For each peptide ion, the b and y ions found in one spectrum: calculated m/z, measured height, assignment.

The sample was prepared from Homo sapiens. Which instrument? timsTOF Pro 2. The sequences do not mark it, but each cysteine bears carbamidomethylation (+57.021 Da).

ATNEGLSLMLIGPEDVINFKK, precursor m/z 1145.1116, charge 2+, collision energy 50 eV
416.178: 34 (b4) / 422.276: 22 (y3) / 536.319: 75 (y4) / 586.283: 34 (b6) / 649.403: 9 (y5)
673.315: 26 (b7) / 748.472: 31 (y6) / 863.499: 9 (y7) / 917.440: 10 (b9) / 1030.524: 49 (b10)
1089.594: 21 (y9) / 1143.608: 28 (b11) / 1146.615: 100 (y10) / 1259.699: 18 (y11) / 1372.783: 45 (y12)
1503.824: 38 (y13)

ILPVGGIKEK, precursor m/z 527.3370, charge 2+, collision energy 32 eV
324.228: 22 (b3) / 404.250: 43 (y3) / 517.334: 18 (y4) / 537.340: 45 (b6) / 574.356: 37 (y5)
631.377: 83 (y6) / 730.446: 17 (y7) / 827.499: 100 (y8) / 940.583: 10 (y9)

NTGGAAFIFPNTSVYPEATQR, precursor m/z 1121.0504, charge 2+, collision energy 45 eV
472.215: 23 (b6) / 701.358: 23 (y6) / 732.367: 100 (b8) / 864.421: 27 (y7) / 1090.532: 71 (b11)
1151.569: 83 (y10) / 1362.665: 27 (y12) / 1509.733: 52 (y13)

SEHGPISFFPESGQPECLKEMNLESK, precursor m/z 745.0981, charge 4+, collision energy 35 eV
354.141: 31 (b3) / 363.187: 62 (y3) / 411.162: 31 (b4) / 501.738: 46 (b9^2+) / 508.215: 11 (b5)
621.299: 43 (b6) / 708.331: 86 (b7) / 721.355: 32 (y6) / 739.355: 100 (y12^2+) / 850.398: 71 (y7)
855.400: 44 (b8) / 875.411: 57 (y15^2+) / 939.932: 28 (y16^2+) / 978.492: 53 (y8) / 988.459: 49 (y17^2+)
1000.446: 25 (b18^2+) / 1002.468: 48 (b9) / 1061.993: 26 (y18^2+) / 1064.494: 28 (b19^2+) / 1251.607: 11 (y10)
1477.703: 13 (y12)

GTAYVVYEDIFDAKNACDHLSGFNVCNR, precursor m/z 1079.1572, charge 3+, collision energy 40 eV
393.177: 38 (b4) / 492.245: 81 (b5) / 548.261: 30 (y4) / 591.314: 30 (b6) / 659.802: 48 (y11^2+)
809.372: 49 (y6) / 866.394: 39 (y7) / 931.923: 100 (y16^2+) / 953.426: 50 (y8) / 1066.510: 73 (y9)
1085.481: 12 (b19^2+) / 1111.531: 54 (b10) / 1119.513: 48 (y19^2+) / 1177.026: 26 (y20^2+) / 1185.539: 14 (b21^2+)
1241.547: 61 (y21^2+) / 1318.596: 12 (y11) / 1323.079: 39 (y22^2+) / 1372.613: 48 (y23^2+) / 1373.626: 31 (b12)

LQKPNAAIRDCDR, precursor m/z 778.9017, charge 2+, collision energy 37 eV
370.245: 67 (b3) / 450.177: 23 (y3) / 565.203: 52 (y4) / 976.463: 75 (y8) / 992.600: 73 (b9)
1107.627: 100 (b10) / 1187.559: 46 (y10) / 1267.658: 54 (b11) / 1382.685: 54 (b12)

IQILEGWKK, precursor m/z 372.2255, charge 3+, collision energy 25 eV
275.208: 100 (y2) / 380.721: 29 (y6^2+) / 518.309: 22 (y4) / 647.351: 82 (y5) / 760.435: 24 (y6)

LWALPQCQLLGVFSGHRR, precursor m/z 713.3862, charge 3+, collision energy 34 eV
300.171: 54 (b2) / 371.208: 74 (b3) / 484.292: 46 (b4) / 571.333: 74 (y10^2+) / 581.345: 37 (b5)
612.332: 20 (y5) / 715.378: 25 (y12^2+) / 827.933: 100 (y14^2+) / 884.475: 34 (y15^2+) / 919.994: 81 (y16^2+)
1013.034: 71 (y17^2+) / 1379.750: 12 (b12)

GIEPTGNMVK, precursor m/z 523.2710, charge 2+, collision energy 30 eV
147.113: 16 (y1) / 246.181: 38 (y2) / 377.222: 16 (y3) / 491.265: 27 (y4) / 548.286: 37 (y5)
649.334: 45 (y6) / 746.387: 100 (y7) / 875.429: 21 (y8)

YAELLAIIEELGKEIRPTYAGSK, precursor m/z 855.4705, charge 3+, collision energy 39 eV
235.108: 44 (b2) / 364.150: 76 (b3) / 477.234: 32 (b4) / 590.318: 100 (b5) / 625.349: 45 (y11^2+)
661.356: 18 (b6) / 710.401: 55 (y13^2+) / 839.444: 92 (y15^2+) / 895.986: 50 (y16^2+) / 952.528: 94 (y17^2+)
988.047: 20 (y18^2+) / 1044.589: 48 (y19^2+) / 1101.131: 39 (y20^2+) / 1165.652: 17 (y21^2+) / 1201.171: 76 (y22^2+)
1419.795: 71 (y13)

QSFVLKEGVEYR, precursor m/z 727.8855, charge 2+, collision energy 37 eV
216.098: 33 (b2) / 338.182: 33 (y2) / 363.166: 49 (b3) / 462.235: 32 (b4) / 575.319: 23 (b5)
623.315: 28 (y5) / 703.414: 42 (b6) / 752.357: 66 (y6) / 832.456: 9 (b7) / 880.452: 100 (y7)
889.478: 46 (b8) / 993.536: 51 (y8) / 1092.605: 35 (y9) / 1239.673: 23 (y10) / 1326.705: 22 (y11)